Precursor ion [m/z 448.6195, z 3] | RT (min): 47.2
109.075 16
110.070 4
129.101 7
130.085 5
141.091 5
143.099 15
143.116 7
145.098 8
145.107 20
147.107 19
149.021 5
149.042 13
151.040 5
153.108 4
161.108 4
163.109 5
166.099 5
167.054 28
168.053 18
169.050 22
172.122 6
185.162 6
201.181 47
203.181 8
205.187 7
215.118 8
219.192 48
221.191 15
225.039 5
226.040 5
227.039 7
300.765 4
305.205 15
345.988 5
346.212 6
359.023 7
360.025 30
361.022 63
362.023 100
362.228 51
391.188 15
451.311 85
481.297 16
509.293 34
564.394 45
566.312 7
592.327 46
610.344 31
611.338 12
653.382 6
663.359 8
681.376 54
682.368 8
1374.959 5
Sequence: (+304.21)-GFTAVLK(+304.21)
P(correct): 99%
Modifications: an iTRAQ 8-plex tag on the N-terminus and an iTRAQ 8-plex tag on K7
Formula: C49[13C]14H106N14[15N]2O15
Error: -5.0 ppm
Share of listed intensity explained: 36%
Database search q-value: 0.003
Stretches of unproven order: none
Explained peaks:
362.23,b1
451.31,y1
481.30,a2
509.29,b2
564.39,y2
592.33,b3-H2O
610.34,b3
653.38,a4
663.36,b4-H2O
681.38,b4

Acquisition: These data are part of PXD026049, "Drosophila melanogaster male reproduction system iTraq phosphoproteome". The sample comes from Drosophila melanogaster. Conditions of this sample: material: male reproductive system (testis, accessory gland, ejaculatory duct, ejaculatory bulb); extract: TiO2 phosphopeptide enrichment; mixed conditions: Wolbachia wMel-infected and uninfected males, 3 replicates each. Enzyme used for proteolysis: trypsin. Spectra were recorded on Q Exactive HF using HCD fragmentation.